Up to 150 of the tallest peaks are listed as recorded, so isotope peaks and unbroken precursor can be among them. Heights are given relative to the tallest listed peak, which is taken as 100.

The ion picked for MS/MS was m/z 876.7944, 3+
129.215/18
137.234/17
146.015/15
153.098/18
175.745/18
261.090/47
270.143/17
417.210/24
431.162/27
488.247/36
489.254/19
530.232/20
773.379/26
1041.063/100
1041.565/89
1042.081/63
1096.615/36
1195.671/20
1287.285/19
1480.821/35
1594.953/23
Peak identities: 153.098 y3 2+ +ASK; 1096.615 y11; 1195.671 y12 +V; 1480.821 y15 +GDI; 1041.063 y21 2+; 261.090 b2 +ME; 431.162 b4-H2O; 530.232 b5-H2O; 1041.565 y21 2+ isotope
Best candidate: METSVPGVYAIGDIVATAQLAHVASK (prob. 60%)

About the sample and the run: This one is from Eubacterium maltosivorans. Eubacterium maltosivorans, a human gut bacterium, was grown on different quaternary amines (carnitine, choline, betaine) and a further condition to identify proteins such as trimethylamine methyltransferases and bacterial microcompartment proteins involved in their degradation. Each condition was done in two biological replicates and analysed by shotgun proteomics. Recorded for this sample: material: cells; medium: basal medium with 2.5 g/L peptone and 2.5 g/L yeast extract; treatment: carnitine; dose: 20 mM; time: late exponential phase. Digestion of the proteins employed trypsin. Run on Orbitrap Exploris 480, fragmented with HCD.